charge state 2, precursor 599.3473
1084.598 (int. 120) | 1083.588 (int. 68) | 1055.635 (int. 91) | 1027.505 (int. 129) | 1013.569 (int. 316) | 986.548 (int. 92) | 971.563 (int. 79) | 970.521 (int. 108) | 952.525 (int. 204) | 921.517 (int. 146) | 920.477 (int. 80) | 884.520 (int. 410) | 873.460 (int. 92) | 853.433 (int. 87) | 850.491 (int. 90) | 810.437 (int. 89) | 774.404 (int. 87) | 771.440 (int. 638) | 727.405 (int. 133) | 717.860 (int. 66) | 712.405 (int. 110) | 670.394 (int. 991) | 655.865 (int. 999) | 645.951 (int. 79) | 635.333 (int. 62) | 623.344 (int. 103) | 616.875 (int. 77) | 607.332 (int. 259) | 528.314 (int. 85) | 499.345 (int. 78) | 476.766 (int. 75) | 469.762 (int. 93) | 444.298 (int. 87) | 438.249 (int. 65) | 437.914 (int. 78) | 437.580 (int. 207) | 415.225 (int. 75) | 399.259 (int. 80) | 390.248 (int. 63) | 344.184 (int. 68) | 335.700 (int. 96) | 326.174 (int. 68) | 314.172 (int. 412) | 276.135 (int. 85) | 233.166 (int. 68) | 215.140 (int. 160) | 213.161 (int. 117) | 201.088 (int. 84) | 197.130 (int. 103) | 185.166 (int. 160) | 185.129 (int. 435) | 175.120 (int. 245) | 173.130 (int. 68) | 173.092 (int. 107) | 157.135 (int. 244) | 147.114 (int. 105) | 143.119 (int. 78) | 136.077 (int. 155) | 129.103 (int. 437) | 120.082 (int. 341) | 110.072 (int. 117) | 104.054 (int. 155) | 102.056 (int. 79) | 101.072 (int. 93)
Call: LAEITPEGLVR
Estimated confidence: high
Chemical formula: C53H92N14O17
Mass error: +3.0 ppm
Cleavages seen: 7 of 10
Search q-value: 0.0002
Organism: Acididesulfobacillus acetoxydans
Measured neutral mass: 1196.680 Da
Residues whose order the peaks leave open: P6-E7, G8-V10
Peak annotations:
670.394	y6
771.440	y7
185.129	b2
314.172	b3
884.520	y8
1013.569	y9
175.120	y1
157.135	a2
1084.598	y10
335.700	y6 2+
444.298	y4
102.056	imm E
344.184	int EIT
326.174	int EIT-H2O

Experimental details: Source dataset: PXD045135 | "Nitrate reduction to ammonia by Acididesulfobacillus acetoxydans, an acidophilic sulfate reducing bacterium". Sample origin: Acididesulfobacillus acetoxydans. Digested with trypsin. Instrument and fragmentation method: Orbitrap Exploris 480, HCD.